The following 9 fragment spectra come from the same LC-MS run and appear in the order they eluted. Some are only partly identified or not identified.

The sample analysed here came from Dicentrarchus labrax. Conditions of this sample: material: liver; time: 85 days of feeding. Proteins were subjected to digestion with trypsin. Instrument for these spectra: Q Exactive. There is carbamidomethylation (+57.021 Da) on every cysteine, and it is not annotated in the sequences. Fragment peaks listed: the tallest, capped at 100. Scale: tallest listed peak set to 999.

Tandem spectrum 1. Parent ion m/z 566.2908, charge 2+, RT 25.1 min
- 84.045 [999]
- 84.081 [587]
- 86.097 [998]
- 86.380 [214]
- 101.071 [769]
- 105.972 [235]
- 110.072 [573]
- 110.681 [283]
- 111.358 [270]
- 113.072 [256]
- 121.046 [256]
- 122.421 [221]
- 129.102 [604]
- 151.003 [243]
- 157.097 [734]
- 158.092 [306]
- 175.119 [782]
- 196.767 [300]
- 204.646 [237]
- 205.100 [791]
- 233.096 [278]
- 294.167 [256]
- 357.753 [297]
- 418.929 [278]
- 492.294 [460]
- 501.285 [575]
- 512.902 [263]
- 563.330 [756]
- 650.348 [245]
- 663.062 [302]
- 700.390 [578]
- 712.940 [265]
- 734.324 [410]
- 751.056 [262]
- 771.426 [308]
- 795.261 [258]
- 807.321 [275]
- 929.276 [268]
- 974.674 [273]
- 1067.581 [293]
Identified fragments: y1 (175.119); y4 (492.294); y5 (563.330); y6 (700.390); y7 (771.426); b2 (233.096); y1-NH3 (158.092); a2 (205.100); Q-NH3 immonium (84.045); Q immonium (101.071); H immonium (110.072)
Candidates:
  TMQAHAAVFR	0.99

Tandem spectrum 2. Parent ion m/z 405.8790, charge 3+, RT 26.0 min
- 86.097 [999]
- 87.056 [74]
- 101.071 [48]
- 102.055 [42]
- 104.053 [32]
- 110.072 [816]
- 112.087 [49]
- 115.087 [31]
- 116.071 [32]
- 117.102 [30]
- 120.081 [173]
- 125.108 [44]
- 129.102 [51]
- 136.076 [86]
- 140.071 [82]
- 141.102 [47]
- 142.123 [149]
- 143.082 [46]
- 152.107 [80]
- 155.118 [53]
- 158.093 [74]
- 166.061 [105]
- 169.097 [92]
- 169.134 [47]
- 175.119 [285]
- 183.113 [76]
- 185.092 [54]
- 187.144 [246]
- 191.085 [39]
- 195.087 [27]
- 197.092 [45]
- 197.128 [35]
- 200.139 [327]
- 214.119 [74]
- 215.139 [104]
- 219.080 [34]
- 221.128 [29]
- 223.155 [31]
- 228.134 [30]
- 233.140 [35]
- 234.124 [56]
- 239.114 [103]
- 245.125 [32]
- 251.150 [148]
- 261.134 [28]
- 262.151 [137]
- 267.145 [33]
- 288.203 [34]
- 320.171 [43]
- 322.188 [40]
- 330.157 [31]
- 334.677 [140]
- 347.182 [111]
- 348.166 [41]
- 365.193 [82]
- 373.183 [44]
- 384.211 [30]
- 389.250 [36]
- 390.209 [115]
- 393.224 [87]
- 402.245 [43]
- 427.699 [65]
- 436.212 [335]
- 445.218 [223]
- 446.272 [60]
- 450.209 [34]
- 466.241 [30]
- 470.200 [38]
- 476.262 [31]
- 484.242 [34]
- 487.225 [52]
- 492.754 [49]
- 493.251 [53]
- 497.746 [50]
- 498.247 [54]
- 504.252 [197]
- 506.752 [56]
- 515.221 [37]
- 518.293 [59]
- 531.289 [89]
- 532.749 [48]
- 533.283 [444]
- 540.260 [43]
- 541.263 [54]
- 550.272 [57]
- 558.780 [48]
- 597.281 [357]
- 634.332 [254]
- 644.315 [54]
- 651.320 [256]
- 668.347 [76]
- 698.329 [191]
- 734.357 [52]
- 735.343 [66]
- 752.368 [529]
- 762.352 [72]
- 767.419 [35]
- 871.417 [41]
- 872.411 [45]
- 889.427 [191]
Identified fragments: y1 (175.119); y2 (262.151); y3 (390.209); y4 (504.252); y5 (651.320); y6 (752.368); y7 (889.427); y7++ (445.218); y9++ (558.780); b2 (214.119); y1-NH3 (158.093); y2-NH3 (245.125); y3-NH3 (373.183); y4-NH3 (487.225); y6-H2O (734.357); y6-NH3 (735.343); y7-H2O (871.417); y7-H2O++ (436.212); y8-H2O++ (492.754); y8-NH3++ (493.251); y9-NH3++ (550.272); b2-NH3 (197.092); NI-CO internal (200.139); IH-CO internal (223.155); NI internal (228.134); HT internal (239.114); IH internal (251.150); NIH internal (365.193); NIHT internal (466.241); L/I immonium (86.097); N immonium (87.056); Q immonium (101.071); H immonium (110.072); R-NH3 immonium (112.087); F immonium (120.081)
Candidates:
  VNIHTFNQSR	0.99
Likely interfering peptide: ETSMVHELNR, 3+, precursor 405.86. Ions: y3 (402.245); y4 (531.289); y5 (668.347); y6 (767.419)

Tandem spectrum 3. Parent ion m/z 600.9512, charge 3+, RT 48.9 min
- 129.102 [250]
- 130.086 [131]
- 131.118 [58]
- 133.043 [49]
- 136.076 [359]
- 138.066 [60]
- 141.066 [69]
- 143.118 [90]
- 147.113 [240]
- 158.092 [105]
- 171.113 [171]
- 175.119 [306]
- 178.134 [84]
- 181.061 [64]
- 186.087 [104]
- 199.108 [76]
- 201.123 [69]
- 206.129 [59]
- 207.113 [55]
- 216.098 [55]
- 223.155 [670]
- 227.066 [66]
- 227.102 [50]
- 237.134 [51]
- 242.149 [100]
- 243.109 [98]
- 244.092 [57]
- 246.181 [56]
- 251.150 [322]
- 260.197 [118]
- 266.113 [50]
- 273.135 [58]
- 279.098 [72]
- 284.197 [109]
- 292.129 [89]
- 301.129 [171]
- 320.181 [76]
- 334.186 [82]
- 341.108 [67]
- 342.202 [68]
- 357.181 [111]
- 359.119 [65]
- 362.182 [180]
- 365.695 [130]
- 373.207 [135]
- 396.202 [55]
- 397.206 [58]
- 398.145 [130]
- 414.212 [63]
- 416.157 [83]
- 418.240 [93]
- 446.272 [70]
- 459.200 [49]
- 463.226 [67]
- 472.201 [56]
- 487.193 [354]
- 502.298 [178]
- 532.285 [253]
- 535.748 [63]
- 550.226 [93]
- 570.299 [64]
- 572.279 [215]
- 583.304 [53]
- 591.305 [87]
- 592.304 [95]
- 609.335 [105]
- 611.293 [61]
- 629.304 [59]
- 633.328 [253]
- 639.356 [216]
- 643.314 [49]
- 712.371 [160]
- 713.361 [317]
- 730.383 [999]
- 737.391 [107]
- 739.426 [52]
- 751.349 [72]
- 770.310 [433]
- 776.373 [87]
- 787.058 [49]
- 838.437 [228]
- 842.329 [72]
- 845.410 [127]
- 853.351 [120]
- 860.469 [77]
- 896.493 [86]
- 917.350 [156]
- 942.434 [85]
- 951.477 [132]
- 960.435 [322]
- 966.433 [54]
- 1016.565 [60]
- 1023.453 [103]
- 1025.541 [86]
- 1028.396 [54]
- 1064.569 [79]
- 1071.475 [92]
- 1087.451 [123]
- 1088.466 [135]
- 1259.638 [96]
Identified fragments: y1 (175.119); y4 (418.240); y5 (532.285); y6 (633.328); y7 (730.383); y7++ (365.695); y8 (845.410); y9 (960.435); b2 (301.129); b3 (416.157); b4 (487.193); b6 (713.361); b6++ (357.181); b9 (1071.475); y1-NH3 (158.092); y7-H2O (712.371); y9-H2O (942.434); y10-H2O++ (535.748); b3-H2O (398.145); a2 (273.135); a4 (459.200); QDD internal (359.119); LQDD internal (472.201); Y immonium (136.076)
Candidates:
  HYDAILQDDPTNTAAR	0.90

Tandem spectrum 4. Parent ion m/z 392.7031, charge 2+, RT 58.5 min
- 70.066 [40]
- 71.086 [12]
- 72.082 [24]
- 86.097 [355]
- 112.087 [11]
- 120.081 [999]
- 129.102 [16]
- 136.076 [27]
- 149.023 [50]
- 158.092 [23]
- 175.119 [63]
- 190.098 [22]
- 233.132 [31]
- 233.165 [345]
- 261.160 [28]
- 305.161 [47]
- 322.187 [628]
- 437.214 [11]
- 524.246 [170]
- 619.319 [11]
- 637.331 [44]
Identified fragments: y2 (261.160); y6 (637.331); b5 (524.246); y1-H2O (129.102); V immonium (72.082); F immonium (120.081); Y immonium (136.076)
Candidates:
  FVGYGNK	0.75

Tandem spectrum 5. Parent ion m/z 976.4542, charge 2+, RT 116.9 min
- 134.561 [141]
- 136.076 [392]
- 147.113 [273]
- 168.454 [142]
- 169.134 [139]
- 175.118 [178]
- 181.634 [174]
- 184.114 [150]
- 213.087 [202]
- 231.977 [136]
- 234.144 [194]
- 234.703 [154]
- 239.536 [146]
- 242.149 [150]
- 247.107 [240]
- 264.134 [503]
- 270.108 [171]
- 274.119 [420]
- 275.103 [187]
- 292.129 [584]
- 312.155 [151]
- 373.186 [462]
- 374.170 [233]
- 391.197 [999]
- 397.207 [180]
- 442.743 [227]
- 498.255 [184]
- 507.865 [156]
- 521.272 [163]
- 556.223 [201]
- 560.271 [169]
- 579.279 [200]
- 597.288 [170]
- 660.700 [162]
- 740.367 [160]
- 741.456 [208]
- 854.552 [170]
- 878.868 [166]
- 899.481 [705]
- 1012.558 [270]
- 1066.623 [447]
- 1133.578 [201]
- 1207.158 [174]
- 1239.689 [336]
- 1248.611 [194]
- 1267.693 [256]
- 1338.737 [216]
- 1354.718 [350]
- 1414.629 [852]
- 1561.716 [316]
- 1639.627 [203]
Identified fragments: y1 (147.113); y2 (234.144); y3 (397.207); y4 (560.271); y12 (1414.629); y13 (1561.716); b2 (292.129); b3 (391.197); b2-H2O (274.119); b2-NH3 (275.103); b3-H2O (373.186); b3-NH3 (374.170); a2 (264.134); PAEEE internal (556.223); Y immonium (136.076)
Candidates:
  QYVFPAEEEVAEYYSK	0.90

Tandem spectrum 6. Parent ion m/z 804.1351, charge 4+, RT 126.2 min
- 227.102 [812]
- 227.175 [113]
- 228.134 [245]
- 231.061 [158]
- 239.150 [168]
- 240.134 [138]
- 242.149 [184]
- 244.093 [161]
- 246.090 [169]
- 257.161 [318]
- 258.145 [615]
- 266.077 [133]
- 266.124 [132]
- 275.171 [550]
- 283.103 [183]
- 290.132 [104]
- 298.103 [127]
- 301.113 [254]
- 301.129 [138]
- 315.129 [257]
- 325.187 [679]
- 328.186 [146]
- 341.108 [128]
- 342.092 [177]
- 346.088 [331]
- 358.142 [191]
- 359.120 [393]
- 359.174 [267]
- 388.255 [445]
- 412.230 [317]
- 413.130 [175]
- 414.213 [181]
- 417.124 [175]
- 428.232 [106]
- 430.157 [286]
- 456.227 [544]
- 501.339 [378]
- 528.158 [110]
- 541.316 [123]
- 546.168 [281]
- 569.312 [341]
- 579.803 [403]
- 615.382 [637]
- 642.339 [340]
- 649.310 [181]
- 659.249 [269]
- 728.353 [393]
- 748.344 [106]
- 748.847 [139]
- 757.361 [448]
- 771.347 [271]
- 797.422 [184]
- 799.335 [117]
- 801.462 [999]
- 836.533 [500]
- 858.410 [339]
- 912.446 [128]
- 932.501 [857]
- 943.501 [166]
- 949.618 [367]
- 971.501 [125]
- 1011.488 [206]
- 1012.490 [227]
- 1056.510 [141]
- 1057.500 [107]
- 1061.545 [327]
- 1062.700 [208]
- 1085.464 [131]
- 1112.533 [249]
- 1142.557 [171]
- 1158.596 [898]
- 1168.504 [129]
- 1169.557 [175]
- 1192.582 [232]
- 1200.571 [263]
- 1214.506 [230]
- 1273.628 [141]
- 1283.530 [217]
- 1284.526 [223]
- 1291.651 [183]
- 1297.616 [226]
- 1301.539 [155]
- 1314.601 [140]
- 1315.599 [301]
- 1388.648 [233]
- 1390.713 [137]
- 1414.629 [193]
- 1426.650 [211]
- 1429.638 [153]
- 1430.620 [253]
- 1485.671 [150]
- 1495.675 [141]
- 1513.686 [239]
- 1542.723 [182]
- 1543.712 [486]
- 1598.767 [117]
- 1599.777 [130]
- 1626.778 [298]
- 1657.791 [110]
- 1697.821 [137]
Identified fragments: y2 (275.171); y3 (388.255); y4 (501.339); y5 (615.382); y6 (801.462); y7 (932.501); y8 (1061.545); y9 (1158.596); y9++ (579.803); y10 (1273.628); y11 (1388.648); b3 (328.186); b6 (728.353); b8 (1011.488); b9 (1112.533); b10 (1169.557); b11 (1297.616); b11++ (649.310); b12 (1426.650); b13 (1513.686); b14 (1626.778); b15 (1697.821); y2-H2O (257.161); y2-NH3 (258.145); b13-H2O (1495.675); b13-H2O++ (748.344); GQE internal (315.129); PEM internal (358.142); QDD internal (359.120); WNL internal (414.213); AQDD internal (430.157); PEMWNL internal (771.347); b13-H2O++ isotope (748.847); b8 isotope (1012.490)
Candidates:
  IVDEDRPWTGQESLAQDDPEMWNLLQK	0.99

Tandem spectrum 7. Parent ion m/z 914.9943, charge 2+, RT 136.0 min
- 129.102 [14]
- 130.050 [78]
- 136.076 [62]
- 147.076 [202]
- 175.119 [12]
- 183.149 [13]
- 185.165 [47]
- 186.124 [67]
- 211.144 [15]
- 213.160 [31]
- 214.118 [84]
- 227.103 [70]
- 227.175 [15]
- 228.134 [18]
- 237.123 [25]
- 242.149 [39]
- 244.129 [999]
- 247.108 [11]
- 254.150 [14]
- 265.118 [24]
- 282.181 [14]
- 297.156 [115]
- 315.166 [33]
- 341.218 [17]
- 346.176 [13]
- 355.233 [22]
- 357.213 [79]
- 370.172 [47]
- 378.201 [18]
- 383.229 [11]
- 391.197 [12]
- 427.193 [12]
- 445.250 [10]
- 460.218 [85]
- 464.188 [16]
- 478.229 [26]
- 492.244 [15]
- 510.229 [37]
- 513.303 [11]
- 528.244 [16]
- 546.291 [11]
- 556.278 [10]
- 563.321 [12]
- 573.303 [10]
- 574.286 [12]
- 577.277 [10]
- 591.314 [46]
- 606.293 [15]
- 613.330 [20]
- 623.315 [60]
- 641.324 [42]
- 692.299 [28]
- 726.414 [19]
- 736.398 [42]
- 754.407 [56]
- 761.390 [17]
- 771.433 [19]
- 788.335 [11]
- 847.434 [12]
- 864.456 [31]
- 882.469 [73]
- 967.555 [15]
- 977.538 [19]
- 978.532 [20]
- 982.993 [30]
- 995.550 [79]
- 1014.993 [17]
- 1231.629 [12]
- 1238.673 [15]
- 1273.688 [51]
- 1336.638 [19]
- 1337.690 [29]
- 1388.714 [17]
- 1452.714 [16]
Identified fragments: y1 (147.076); y2 (244.129); y3 (357.213); y12 (1238.673); b2 (214.118); b3 (315.166); b4 (478.229); b5 (591.314); b12 (1231.629); y1-NH3 (130.050); y2-NH3 (227.103); b3-H2O (297.156); b4-H2O (460.218); b5-H2O (573.303); b5-NH3 (574.286); a2 (186.124); a5 (563.321); LP-CO internal (183.149); LP internal (211.144); LL internal (227.175); TY-CO internal (237.123); LQ internal (242.149); TY-H2O internal (247.108); TY internal (265.118); LLQ internal (355.233); PSGQ internal (370.172); TYL internal (378.201); PSGQG internal (427.193); PSGQGT internal (528.244); Y immonium (136.076)
Candidates:
  NVTYLPSGQGTLLQLPQ	0.99

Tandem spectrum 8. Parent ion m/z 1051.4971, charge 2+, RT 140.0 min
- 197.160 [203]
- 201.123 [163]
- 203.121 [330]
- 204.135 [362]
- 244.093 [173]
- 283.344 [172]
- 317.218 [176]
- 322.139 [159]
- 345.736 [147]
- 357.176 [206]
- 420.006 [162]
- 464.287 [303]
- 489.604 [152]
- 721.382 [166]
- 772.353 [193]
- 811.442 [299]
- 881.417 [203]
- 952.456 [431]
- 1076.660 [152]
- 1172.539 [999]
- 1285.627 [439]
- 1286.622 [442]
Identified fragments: y2 (204.135); y3 (317.218); y4 (464.287); y6 (721.382); y7 (881.417); y8 (952.456); y10 (1172.539); y11 (1285.627); a2 (203.121); EN internal (244.093); NEL internal (357.176); y11 isotope (1286.622)
Candidates:
  VMTENELLGYACEQFLGK	0.90

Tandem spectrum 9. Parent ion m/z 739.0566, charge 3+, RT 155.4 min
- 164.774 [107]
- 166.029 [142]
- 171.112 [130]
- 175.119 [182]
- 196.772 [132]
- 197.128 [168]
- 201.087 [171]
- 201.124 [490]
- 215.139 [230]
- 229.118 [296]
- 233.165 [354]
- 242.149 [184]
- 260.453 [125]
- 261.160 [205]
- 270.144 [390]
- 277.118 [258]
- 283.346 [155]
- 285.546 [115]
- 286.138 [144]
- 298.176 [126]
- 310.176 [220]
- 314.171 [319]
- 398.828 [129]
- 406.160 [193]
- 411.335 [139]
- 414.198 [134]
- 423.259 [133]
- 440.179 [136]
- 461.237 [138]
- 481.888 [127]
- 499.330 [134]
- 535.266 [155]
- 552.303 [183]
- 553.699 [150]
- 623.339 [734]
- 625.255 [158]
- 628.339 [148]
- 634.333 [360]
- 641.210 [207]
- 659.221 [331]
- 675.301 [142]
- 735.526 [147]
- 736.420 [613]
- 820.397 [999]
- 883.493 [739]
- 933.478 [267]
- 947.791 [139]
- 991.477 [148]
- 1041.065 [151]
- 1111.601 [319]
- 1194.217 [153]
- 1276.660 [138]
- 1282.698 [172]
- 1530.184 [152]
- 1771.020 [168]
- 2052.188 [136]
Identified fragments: y2 (310.176); y3 (423.259); y4 (552.303); y5 (623.339); y6 (736.420); y7 (883.493); y9 (1111.601); b9 (991.477); b3-H2O (270.144); b6-H2O (675.301); GLD internal (286.138); LAE internal (314.171); FEE internal (406.160); QGLD internal (414.198); FLAE internal (461.237)
Candidates:
  SSLFEELQGLDIFLAELYK	0.90